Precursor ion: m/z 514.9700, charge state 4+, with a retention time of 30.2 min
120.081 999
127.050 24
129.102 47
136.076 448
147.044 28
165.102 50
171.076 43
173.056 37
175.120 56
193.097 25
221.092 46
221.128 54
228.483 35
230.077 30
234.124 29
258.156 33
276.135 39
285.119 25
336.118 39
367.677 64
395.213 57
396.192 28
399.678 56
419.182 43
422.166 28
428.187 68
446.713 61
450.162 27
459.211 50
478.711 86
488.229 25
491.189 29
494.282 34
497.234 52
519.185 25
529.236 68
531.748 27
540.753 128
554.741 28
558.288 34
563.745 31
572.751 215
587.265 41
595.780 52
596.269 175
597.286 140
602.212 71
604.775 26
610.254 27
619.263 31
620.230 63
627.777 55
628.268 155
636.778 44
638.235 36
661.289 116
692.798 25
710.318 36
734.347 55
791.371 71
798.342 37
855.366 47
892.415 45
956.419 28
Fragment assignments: 175.12 = y1 +R, 459.21 = y3 +HM(ox), 558.29 = y4 +V, 661.29 = y5 +C, 798.34 = y6 +H, 399.68 = y6++, 855.37 = y7 +G, 428.19 = y7++, 956.42 = y8 +T, 478.71 = y8++, 529.24 = y9++ +T, 572.75 = y10++ +S, 636.78 = y11++ +Q, 710.32 = y12++ +F, 221.09 = b2 +YG, 336.12 = b3 +D, 450.16 = b5 +GG, 638.24 = b7 +ST, 258.16 = y2-CH4SO, 395.21 = y3-CH4SO, 494.28 = y4-CH4SO, 734.35 = y6-CH4SO, 367.68 = y6-CH4SO++, 791.37 = y7-CH4SO, 396.19 = y7-CH4SO++, 892.42 = y8-CH4SO, 446.71 = y8-CH4SO++, 497.23 = y9-CH4SO++, 540.75 = y10-CH4SO++, 563.75 = y10-H2O++, 627.78 = y11-H2O++, 628.27 = y11-NH3++, 519.19 = b6-H2O, 620.23 = b7-H2O, 193.10 = a2, 422.17 = a5, 173.06 = internal-GD, 230.08 = internal-GDG, 276.14 = internal-FQ, 120.08 = immonium F, 136.08 = immonium Y
Assignment: YGDGGSTFQSTTGHCVHM(ox)R
Match confidence: 99%
Other candidates: none
Modifications: oxidation on M18 | Elemental formula: C84H125N27O30S2 | Intensity explained: 77% | Bond coverage: 14 of 18 | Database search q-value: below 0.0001 | Precursor neutral mass: 2055.851 Da | Order not shown by the fragments: Y1-G2, S6-T7, H17-M18

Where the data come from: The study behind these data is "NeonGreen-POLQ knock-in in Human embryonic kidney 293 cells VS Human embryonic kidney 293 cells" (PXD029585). This one is from Homo sapiens. The sample: strain: HEK-293T; material: nuclear extract; extract: mNeonGreen-Trap immunoprecipitation. Enzyme used for proteolysis: trypsin. How were the spectra acquired? On Orbitrap Exploris 480, using HCD.